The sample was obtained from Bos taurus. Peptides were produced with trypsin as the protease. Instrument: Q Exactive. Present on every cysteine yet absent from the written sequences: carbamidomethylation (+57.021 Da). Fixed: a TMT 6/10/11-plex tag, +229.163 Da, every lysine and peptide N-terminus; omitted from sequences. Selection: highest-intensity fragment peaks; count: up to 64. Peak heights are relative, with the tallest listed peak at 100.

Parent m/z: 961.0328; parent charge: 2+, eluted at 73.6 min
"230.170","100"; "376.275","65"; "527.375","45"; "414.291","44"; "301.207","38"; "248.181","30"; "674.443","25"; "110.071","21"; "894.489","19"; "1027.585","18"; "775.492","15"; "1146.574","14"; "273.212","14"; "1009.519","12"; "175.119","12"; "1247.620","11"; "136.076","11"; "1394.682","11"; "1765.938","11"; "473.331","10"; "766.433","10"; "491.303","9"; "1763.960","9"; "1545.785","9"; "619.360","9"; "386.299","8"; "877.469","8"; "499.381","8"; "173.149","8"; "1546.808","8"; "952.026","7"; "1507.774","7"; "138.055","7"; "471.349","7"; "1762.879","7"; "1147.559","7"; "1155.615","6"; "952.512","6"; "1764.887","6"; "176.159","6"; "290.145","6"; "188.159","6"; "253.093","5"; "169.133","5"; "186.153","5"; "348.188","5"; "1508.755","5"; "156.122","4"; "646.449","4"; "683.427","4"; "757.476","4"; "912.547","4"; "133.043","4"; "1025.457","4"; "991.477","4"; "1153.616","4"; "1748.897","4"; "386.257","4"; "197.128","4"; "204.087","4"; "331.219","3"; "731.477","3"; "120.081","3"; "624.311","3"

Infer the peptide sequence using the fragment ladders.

In neutral form, the 2+ precursor at m/z 961.0328 has a mass of 1920.051 Da.

Stepping through the y ions from the C-terminus, beginning from water plus a proton (19.018):
y1 376.275: +357.257 = K(+229.16)
y2 491.303: +115.028 = D
y3 619.360: +128.057 = Q
y4 766.433: +147.073 = F
y5 894.489: +128.056 = Q
y6 1009.519: +115.030 = D
y7 1146.574: +137.055 = H
y8 1247.620: +101.046 = T
y9 1394.682: +147.062 = F
y10 1507.774: +113.092 = L/I
Beyond the last y ion, up to the whole peptide (MH+): 413.28 = maybe A + L/I, after taking off the terminal +229.16; order not shown

From the N-terminus, the b series, with one proton (1.007) as its origin:
b1 301.207: +300.200 = A with the terminal +229.16
b2 414.291: +113.084 = L/I
b3 527.375: +113.084 = L/I
b4 674.443: +147.068 = F
b5 775.492: +101.049 = T
b6 912.547: +137.055 = H
b7 1027.585: +115.038 = D
b? 1545.785: +518.200 = residues left unassigned
What is left from the last b ion to MH+ less water: 357.26 = K(+229.16)

Result: ALLFTHDQFQDK, 1920.051 Da (calculated). These steps cannot tell L from I.

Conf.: high
Labelled peaks:
mz,ion
230.17,cleaved tag
376.28,y1
527.38,b3
414.29,b2
301.21,b1
674.44,b4
110.07,imm(H)
894.49,y5
1027.59,b7
775.49,b5
1146.57,y7
273.21,a1
1009.52,y6
1247.62,y8
1394.68,y9
766.43,y4
491.30,y2
1545.79,b11
619.36,y3
386.30,a2
877.47,y5-17
499.38,a3
952.03,p-18^2
1507.77,y10
952.51,p-17^2
253.09,int. HD
646.45,a4
757.48,b5-18
912.55,b6
120.08,imm(F)
624.31,y8^2